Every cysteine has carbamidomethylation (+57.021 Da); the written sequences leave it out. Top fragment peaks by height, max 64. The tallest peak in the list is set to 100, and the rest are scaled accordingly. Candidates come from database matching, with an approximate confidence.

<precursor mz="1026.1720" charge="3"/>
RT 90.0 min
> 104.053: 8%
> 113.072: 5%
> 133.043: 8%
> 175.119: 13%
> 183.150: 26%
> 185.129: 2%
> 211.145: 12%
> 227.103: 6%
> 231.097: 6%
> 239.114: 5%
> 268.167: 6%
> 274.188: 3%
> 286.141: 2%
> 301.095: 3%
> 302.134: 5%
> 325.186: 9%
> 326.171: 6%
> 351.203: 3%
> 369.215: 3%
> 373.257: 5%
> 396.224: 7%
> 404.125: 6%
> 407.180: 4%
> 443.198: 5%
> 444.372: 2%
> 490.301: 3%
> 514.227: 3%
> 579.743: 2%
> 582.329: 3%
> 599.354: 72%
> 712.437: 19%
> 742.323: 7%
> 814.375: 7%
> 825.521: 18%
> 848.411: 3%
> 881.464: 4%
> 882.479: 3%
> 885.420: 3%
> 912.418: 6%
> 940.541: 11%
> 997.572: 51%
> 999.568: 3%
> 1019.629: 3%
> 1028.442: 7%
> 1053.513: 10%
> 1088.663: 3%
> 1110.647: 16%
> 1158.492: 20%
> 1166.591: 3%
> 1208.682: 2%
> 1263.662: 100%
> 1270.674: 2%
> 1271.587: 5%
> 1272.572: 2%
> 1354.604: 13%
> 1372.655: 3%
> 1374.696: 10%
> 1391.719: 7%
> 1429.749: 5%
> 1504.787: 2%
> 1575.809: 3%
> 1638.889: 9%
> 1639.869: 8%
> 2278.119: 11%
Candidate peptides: {"HTPYNEAVDMITEALQPLGDEYVTTLR": 0.99}
Modified residues: none | Chemical formula: C135H210N34O46S | Calculated monoisotopic mass: 3075.4859 Da | Precursor mass error: +2.7 ppm | Intensity explained: 40% | Bonds covered: 16 of 26 | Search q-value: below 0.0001 | From protein: Oligopeptidase F (HMPREF9195_00828, A0AA87NN43)
Assignments:
y11: 1263.66
b10: 1158.49
y1: 175.12
b12-H2O: 1354.60
y12-NH3: 1374.70
y9: 1053.51
Imm-M: 104.05
int(QPLG): 396.22
b6: 742.32
y12: 1391.72
b8: 912.42
int(PLG): 268.17
b2: 239.11
b11: 1271.59
int(TEA): 302.13
y7: 881.46
b7²⁺: 407.18
y4: 490.30
b9²⁺: 514.23
y10: 1166.59
y14: 1575.81
y13: 1504.79
b10²⁺: 579.74
int(AVD): 286.14

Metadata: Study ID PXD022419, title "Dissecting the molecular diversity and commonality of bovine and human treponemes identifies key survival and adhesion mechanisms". Experimental condition: material: cell pellet. Proteins were proteolysed with trypsin. Acquired on Q Exactive.